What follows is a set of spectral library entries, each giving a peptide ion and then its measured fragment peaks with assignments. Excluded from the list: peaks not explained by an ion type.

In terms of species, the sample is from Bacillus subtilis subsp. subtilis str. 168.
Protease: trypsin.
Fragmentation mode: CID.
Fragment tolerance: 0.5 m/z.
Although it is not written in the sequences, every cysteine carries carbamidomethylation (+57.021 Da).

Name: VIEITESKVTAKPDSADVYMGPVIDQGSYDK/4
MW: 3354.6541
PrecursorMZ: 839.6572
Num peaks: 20
425.18 9 y3
561.37 60 y10^2+
569.26 14 y5
655.56 27 y12^2+
746.09 56 b21^3+
812.40 44 y7
813.36 28 y7 isotope
879.56 10 y16^2+
925.30 42 y8
942.81 79 b18^2+
1024.33 100 b19^2+
1089.49 31 b20^2+
1118.43 76 b21^2+
1121.62 43 y10
1122.66 25 y10 isotope
1171.70 16 b11
1172.68 9 b11 isotope
1178.66 42 y11
1179.60 26 y11 isotope
1216.38 30 b23^2+
Match probability: 0.90

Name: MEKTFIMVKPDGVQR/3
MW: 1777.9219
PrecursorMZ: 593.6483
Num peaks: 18
261.09 4 b2
400.41 12 y7^2+
459.32 19 y4
472.38 5 b4-H2O
490.29 6 b4
515.31 13 y9^2+
572.12 14 y10^2+
645.55 24 y11^2+
660.97 7 b11^2+
671.44 100 y6
672.43 22 y6 isotope
695.89 44 y12^2+
759.98 61 y13^2+
799.56 9 y7
824.68 28 y14^2+
962.56 7 b8-H2O
980.60 27 b8
981.63 5 b8 isotope
Match probability: 0.99